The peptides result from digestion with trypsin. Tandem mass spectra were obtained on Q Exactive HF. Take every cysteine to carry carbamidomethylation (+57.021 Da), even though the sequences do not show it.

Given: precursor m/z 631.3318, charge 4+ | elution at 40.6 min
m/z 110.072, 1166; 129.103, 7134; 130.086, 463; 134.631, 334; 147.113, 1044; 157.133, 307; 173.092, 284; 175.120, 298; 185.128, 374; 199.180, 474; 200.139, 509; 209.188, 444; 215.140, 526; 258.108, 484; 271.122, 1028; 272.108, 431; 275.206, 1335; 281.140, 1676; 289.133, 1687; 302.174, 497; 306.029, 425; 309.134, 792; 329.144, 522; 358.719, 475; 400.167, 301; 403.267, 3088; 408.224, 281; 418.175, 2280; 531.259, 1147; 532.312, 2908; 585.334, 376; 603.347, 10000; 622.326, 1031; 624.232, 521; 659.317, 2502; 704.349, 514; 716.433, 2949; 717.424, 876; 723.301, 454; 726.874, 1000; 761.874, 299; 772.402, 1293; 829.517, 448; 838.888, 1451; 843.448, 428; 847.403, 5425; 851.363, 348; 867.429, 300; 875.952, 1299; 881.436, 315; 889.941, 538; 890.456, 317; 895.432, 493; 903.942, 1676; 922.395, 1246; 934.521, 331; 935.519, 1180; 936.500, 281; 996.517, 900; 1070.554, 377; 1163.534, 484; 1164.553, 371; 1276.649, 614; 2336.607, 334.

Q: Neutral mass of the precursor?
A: Mass (neutral) 2521.298 Da, computed as (m/z − 1.00728) × 4.

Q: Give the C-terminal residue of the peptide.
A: Residue: lysine (K).

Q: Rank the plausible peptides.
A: CKEIGAIAQVHAENGDLIAEGAKK, 0.99

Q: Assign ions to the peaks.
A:
147.113 y1
275.206 y2
403.267 y4
532.312 y5
603.347 y6
302.174 y6++
716.433 y7
358.719 y7++
829.517 y8
726.874 y14++
875.952 y17++
996.517 y20++
289.133 b2
418.175 b3
531.259 b4
659.317 b6
772.402 b7
843.448 b8
1070.554 b10
704.349 b13++
847.403 b16++
903.942 b17++
129.103 y1-H2O
130.086 y1-NH3
585.334 y6-H2O
271.122 b2-H2O
272.108 b2-NH3
400.167 b3-H2O
838.888 b16-NH3++
895.432 b17-NH3++
157.133 internal-AI-CO
185.128 internal-AI
200.139 internal-AK
258.108 internal-AEG
329.144 internal-AEGA
110.072 imm(H)

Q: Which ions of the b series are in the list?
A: b2, b3, b4, b6, b7, b8, b10, b13, b16 and b17.

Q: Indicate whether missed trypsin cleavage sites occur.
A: The chain stayed uncut after K2 and K23, which makes 2.

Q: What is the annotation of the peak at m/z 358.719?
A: The ion observed at m/z 358.719 is y7++. It represents the last 7 residues (IAEGAKK), charge 2+.